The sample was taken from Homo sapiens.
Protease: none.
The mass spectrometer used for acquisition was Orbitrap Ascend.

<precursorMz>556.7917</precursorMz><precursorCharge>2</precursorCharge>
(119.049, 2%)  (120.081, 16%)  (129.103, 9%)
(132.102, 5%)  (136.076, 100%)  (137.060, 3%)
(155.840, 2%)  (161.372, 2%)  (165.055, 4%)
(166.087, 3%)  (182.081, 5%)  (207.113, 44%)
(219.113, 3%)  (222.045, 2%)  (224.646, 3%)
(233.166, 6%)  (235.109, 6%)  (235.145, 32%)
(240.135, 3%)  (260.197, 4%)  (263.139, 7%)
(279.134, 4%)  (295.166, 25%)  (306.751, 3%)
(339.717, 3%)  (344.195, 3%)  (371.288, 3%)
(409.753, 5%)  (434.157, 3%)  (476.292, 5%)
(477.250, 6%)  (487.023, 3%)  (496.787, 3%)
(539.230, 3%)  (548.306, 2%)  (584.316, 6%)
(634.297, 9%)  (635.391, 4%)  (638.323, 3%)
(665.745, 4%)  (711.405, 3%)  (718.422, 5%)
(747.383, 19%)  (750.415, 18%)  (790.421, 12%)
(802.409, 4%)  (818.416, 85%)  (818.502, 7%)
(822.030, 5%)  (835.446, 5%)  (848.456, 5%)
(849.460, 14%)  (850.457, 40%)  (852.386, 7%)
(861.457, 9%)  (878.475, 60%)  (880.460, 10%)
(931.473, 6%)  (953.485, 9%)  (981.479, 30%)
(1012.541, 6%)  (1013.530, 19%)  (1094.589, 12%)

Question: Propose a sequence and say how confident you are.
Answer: AYQDRLAYL 0.99

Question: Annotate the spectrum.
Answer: y1 132.102 | y2 295.166 | y5 635.391 | y6 750.415 | y7 878.475 | b2 235.109 | b5 634.297 | b6 747.383 | b7 818.416 | b8 981.479 | y7-17 861.457 | a2 207.113 | a7 790.421 | a8 953.485 | imm. Y 136.076

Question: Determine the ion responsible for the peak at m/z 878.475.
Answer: m/z 878.475 is y7: the last 7 residues (QDRLAYL), charge 1+.

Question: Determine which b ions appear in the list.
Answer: b2, b5, b6, b7 and b8.